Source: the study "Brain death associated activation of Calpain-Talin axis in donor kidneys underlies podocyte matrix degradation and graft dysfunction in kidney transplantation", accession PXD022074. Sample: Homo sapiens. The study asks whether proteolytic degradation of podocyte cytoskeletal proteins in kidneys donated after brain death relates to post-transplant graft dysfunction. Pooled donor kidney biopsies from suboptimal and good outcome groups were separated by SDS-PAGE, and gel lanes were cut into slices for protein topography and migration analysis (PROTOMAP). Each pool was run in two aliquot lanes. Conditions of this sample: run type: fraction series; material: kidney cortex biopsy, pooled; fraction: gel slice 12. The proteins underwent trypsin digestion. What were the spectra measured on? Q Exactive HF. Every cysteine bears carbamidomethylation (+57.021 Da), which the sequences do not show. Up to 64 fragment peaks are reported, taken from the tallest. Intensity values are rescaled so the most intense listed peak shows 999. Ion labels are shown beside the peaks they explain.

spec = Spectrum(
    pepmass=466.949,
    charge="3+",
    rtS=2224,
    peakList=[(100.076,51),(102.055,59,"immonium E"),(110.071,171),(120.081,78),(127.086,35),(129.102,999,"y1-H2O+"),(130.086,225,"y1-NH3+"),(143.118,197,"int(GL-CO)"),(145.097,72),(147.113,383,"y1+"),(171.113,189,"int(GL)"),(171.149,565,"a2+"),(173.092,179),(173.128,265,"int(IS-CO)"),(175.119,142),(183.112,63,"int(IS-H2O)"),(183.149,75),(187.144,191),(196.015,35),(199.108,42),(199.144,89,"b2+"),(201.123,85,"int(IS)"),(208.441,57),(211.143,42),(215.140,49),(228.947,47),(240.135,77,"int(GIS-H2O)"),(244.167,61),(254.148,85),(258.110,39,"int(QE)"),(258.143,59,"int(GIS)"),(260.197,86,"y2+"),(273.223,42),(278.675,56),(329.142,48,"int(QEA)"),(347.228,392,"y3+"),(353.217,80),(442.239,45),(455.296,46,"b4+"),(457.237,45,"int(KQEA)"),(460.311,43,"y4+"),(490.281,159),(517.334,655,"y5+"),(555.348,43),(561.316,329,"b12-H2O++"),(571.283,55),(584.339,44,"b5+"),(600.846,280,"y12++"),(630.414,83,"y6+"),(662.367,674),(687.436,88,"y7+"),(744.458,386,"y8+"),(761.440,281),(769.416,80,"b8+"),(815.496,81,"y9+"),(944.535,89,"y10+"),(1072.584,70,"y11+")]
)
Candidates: {"VVKQEAGGLGISIK": "very strong"}
Share of listed intensity explained: 68%
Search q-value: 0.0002
Source protein: Beta-2-syntrophin (SNTB2, Q13425)
Protein's organism: Homo sapiens
Neutral mass: 1397.825 Da
Order not shown by the fragments: none